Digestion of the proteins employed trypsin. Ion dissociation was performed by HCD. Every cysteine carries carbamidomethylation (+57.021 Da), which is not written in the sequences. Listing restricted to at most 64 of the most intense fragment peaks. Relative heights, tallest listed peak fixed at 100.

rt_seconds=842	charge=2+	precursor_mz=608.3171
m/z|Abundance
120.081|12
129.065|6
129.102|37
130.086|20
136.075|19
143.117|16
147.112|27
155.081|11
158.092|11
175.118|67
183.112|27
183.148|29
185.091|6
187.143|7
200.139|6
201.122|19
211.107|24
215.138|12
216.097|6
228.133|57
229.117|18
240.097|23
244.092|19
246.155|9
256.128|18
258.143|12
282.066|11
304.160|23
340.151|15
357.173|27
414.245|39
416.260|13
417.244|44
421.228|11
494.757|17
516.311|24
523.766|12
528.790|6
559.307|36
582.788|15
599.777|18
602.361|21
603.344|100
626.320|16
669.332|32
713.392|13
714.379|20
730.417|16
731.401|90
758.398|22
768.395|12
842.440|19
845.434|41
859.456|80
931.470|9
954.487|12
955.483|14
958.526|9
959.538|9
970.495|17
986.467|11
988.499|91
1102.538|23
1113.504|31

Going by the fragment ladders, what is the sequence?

The precursor at m/z 608.3171, charge 2+, has a neutral mass of 1214.620 Da.

Reading from the C-terminal end, the y series starts at water plus a proton (19.018):
y1 175.118: +156.100 = R
y2 304.160: +129.042 = perhaps E
y3 417.244: +113.084 = L/I
y4 516.311: +99.067 = V
y5 603.344: +87.033 = S
y6 731.401: +128.057 = Q
y7 859.456: +128.055 = Q
y8 988.499: +129.043 = E
y9 1102.538: +114.039 = N
Intact peptide (MH+) less the final y ion: 113.09 = L/I

Start at 1.007 (a proton) and follow the b series from the N-terminus:
b2 228.133: +227.126 = a gap that could be A + R, or L/I + N, or Q + V
b3 357.173: +129.040 = E

That gives LNEQQSVL{129.042}R; these steps do not settle the rest. L stands for leucine or isoleucine, which have the same mass.

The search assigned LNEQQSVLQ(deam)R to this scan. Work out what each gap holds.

129.042: Q(deam), 129.043 by calculation
Total: 1214.626 Da calculated, 1214.620 Da from the precursor.

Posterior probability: 0.99
Peak assignments:
y_5	603.344
y_8	988.499
y_6	731.401
y_7	859.456
y_1	175.118
b_2	228.133
y_3	417.244
b_3	357.173
b_2-17	211.107
y_4	516.311
y_9	1102.538
y_2	304.160
y_6-17	714.379
internal NE	244.092
y_7-17	842.440
y_8^2	494.757
y_8-18	970.495
b_3-17	340.151
y_6-18	713.392
y_1-17	158.092
y_7-18^2	421.228
internal QS	216.097
a_2	200.139